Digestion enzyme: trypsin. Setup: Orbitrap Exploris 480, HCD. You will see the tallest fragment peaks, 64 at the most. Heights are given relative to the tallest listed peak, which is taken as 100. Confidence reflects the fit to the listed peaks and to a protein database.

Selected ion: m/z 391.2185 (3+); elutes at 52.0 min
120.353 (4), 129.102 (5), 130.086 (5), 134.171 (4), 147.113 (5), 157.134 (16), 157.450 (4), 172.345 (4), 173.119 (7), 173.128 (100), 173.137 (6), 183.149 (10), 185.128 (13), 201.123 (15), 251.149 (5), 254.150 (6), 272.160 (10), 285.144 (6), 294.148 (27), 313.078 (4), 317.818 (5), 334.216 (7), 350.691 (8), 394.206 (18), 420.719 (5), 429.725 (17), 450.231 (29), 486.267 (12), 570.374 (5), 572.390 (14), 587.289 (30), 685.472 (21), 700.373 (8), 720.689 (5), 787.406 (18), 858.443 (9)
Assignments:
y(4): 450.231
y(5) +H: 587.289
y(5)++: 294.148
y(6) +L: 700.373
y(6)++: 350.691
y(7) +S: 787.406
y(7)++: 394.206
y(8) +A: 858.443
y(8)++: 429.725
y(9)++ +L: 486.267
b(2) +SL: 201.123
y(5)-H2O++: 285.144
y(8)-H2O++: 420.719
a(2): 173.128
int LA-CO: 157.134
int LA: 185.128
int LH: 251.149
int LAS-H2O: 254.150
int LAS: 272.160
What it could be:
1. SLLASLHTSRS (secure)
Mods: none
Calculated monoisotopic mass: 1170.6357 Da
Error: -1.7 ppm
Matched intensity: 75%
Bond coverage: 6 of 10
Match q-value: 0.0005
Residues whose order the peaks leave open: S1-L2, T8-S11